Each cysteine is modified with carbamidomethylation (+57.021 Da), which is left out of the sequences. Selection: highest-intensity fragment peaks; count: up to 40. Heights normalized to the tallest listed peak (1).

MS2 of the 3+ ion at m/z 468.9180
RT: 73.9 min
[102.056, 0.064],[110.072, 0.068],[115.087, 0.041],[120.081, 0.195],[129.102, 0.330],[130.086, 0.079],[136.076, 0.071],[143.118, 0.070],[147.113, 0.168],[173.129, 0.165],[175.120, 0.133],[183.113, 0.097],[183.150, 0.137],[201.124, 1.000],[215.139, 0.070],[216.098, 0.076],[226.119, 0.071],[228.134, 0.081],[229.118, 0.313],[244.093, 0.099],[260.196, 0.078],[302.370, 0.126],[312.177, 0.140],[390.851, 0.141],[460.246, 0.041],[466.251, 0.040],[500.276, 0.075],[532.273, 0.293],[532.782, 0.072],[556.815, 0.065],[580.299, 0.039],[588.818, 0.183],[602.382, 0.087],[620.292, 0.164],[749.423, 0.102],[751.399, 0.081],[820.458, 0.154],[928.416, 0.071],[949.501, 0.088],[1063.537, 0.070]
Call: DLINEAM(+15.99)DVKLK, probability 0.99
Calculated mass: 1403.7330 Da | Mass error: -0.6 ppm | Matched intensity: 64% | Bond coverage: 8 of 11 | Organism: Homo sapiens
Assignments: 201.12 [a2]; 129.10 [y1-H2O]; 229.12 [b2]; 532.27 [y9(2+)]; 588.82 [y10(2+)]; 147.11 [y1]; 820.46 [y7]; 749.42 [y6]; 244.09 [internal-NE]; 949.50 [y8]; 602.38 [y5]; 228.13 [internal-IN]; 130.09 [y1-NH3]; 260.20 [y2]; 216.10 [internal-NE-CO]; 500.28 [y9-CH4SO(2+)]; 1063.54 [y9]; 556.82 [y10-CH4SO(2+)]; 102.06 [Imm-E]; 466.25 [y8-H2O(2+)]; 580.30 [y10-NH3(2+)]

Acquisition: Species of origin: Homo sapiens. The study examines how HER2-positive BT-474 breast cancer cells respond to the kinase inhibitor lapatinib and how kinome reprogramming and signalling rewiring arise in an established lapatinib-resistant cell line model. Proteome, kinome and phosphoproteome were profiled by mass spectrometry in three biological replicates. Experimental condition: material: cultured breast cancer cells. Enzyme used for proteolysis: trypsin. For these spectra the fragmentation method was HCD.